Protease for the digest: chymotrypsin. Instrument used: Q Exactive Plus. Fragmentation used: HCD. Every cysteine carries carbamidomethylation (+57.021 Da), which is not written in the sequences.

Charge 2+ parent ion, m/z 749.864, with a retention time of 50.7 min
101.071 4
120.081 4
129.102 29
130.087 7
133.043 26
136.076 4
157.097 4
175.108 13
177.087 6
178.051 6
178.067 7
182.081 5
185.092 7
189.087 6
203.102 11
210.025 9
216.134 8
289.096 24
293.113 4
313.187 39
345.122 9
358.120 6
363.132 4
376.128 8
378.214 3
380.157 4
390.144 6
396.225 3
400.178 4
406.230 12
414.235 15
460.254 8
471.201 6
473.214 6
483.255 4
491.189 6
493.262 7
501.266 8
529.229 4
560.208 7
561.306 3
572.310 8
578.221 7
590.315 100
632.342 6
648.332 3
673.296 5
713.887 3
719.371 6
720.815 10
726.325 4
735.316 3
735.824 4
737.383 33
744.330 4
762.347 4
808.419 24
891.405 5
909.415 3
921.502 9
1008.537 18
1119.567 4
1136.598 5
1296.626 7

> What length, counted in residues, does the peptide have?
14 amino acid residues.

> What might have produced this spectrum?
TTCQSIAFPSKTSA
Reliability: 99%

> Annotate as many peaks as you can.
imm Q 101.071
imm F 120.081
imm C(cam) 133.043
a2 175.108
y2 177.087
b2-H2O 185.092
internal TS 189.087
b2 203.102
internal SK 216.134
internal CQ 289.096
internal PSK 313.187
b3-H2O 345.122
internal CQS-H2O 358.120
b3 363.132
internal CQS 376.128
internal TCQ 390.144
y4 406.230
internal PSKT 414.235
internal FPSK 460.254
b4 491.189
y5 493.262
internal PSKTS 501.266
b5-H2O 560.208
y6-H2O 572.310
b5 578.221
y6 590.315
b6-H2O 673.296
y7-H2O 719.371
y7 737.383
b7-H2O 744.330
b7 762.347
y8 808.419
b8-H2O 891.405
b8 909.415
y9 921.502
y10 1008.537
y11-NH3 1119.567
y11 1136.598
y12 1296.626